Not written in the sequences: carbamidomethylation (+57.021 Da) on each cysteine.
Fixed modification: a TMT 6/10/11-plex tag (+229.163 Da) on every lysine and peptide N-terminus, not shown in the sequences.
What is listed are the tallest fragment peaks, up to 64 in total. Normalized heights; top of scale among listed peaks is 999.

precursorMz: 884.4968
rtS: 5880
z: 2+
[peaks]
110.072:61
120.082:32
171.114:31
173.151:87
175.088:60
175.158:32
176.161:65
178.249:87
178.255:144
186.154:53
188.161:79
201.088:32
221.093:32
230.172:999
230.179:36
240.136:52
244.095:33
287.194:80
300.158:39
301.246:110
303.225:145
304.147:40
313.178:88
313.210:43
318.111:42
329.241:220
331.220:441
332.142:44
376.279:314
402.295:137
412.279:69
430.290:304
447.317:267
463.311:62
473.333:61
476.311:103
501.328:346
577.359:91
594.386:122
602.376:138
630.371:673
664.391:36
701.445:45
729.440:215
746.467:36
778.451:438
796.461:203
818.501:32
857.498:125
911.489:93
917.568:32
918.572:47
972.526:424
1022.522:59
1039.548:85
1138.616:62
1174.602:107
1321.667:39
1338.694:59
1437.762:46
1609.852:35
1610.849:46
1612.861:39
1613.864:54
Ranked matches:
1) TVAEVQDW(+15.99)FAK	high, 90%
Modifications: oxidation on W8 | Monoisotopic mass: 1766.9609 Da | Share of listed intensity explained: 77% | Bonds covered: 10 of 10 | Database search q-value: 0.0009 | Protein: Peptidoglycan-binding LysM (Dhaf_2242, B8FSR2) | Taxon: Desulfitobacterium hafniense | Neutral mass: 1766.979 Da
Annotated peaks: {"120.082": "immonium F", "171.114": "int. VA", "201.088": "int. AE", "230.172": "whole tag", "244.095": "int. QD", "300.158": "int. VAE", "303.225": "a1", "318.111": "int. DW(+15.99)", "331.220": "b1", "376.279": "y1", "402.295": "a2", "412.279": "b2-H2O", "430.290": "b2", "447.317": "y2", "473.333": "a3", "501.328": "b3", "577.359": "y3-NH3", "594.386": "y3", "602.376": "a4", "630.371": "b4", "701.445": "a5", "729.440": "b5", "778.451": "y4-H2O", "796.461": "y4", "857.498": "b6", "911.489": "y5", "972.526": "b7", "1022.522": "y6-NH3", "1039.548": "y6", "1138.616": "y7", "1174.602": "b8", "1321.667": "b9", "1338.694": "y9", "1437.762": "y10"}

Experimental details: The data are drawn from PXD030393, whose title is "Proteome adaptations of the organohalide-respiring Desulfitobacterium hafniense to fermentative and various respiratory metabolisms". Sample source (organism): Desulfitobacterium hafniense DCB-2. Sample details: strain: DCB-2; material: cells; extract: OFF-Gel peptide fraction; fraction: 02. Enzymatic digestion was performed using trypsin. Mass spectrometer: Orbitrap Fusion Lumos. Fragmentation method: HCD.